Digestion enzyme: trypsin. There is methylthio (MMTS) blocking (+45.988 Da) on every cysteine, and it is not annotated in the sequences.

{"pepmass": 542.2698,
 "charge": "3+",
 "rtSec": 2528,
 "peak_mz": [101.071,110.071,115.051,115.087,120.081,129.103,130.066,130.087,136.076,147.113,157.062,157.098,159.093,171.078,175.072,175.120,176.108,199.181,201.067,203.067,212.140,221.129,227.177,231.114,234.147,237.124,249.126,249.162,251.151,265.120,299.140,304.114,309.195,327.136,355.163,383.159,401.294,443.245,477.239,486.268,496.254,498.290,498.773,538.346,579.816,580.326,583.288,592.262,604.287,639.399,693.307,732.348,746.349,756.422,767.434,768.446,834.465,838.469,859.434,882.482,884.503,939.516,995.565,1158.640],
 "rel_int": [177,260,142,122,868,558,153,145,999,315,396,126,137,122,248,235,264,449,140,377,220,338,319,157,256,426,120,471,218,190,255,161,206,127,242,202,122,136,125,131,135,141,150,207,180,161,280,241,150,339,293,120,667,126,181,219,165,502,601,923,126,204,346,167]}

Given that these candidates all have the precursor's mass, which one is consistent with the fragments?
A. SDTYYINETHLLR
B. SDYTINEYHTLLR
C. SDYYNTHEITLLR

A.

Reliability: 99%
Fragment matches: 110.071: imm(H); 136.076: imm(Y); 175.072: a2; 175.120: y1; 203.067: b2; 304.114: b3; 401.294: y3; 498.290: y8^2; 538.346: y4; 579.816: y9^2; 639.399: y5; 768.446: y6; 882.482: y7; 995.565: y8; 1158.640: y9